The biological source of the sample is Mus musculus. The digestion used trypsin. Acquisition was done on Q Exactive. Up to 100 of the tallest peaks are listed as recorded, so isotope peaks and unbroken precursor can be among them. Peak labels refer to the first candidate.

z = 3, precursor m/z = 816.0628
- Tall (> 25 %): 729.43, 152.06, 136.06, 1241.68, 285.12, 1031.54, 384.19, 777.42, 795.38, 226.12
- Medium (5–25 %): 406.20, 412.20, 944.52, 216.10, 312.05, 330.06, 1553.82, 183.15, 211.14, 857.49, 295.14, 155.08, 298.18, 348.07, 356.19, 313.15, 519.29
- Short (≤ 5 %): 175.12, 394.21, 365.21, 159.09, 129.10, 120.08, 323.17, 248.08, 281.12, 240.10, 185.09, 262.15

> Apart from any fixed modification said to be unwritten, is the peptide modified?
Yes, the peptide carries phosphorylation on S3.

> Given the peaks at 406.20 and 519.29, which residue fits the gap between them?
Between the peaks lies a gap of 113.09, matching leucine or isoleucine (L/I), for which the residue mass is 113.08.

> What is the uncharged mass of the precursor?
Evaluating 3 × (m/z − 1.00728) gives 2445.167 Da.

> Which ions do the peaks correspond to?
155.08 [internal PG], 159.09 [imm. W], 175.12 [y1], 183.15 [internal PL-CO], 185.09 [internal SP], 211.14 [internal PL], 216.10 [b2], 226.12 [internal QP], 262.15 [y2], 285.12 [b3-H3PO4], 295.14 [internal SQP-H2O], 298.18 [internal SPL], 313.15 [internal SQP], 365.21 [y7(2+)], 384.19 [b4-H3PO4], 406.20 [y4], 412.20 [internal PGAW], 519.29 [y5], 729.43 [y7], 777.42 [y16(2+)], 795.38 [b8-H3PO4], 857.49 [y8], 944.52 [y9], 1031.54 [y10], 1241.68 [y12], 1553.82 [y16]

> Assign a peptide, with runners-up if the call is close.
SQS[Phospho]VPGAWPGASPLSSQPLLGSSR - very likely, 95%

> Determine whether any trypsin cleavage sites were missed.
It has none.

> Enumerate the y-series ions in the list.
y1, y2, y4, y5, y7, y8, y9, y10, y12 and y16.

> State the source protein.
Tensin-1 (Tns1, E9Q0S6), residues 897 to 920.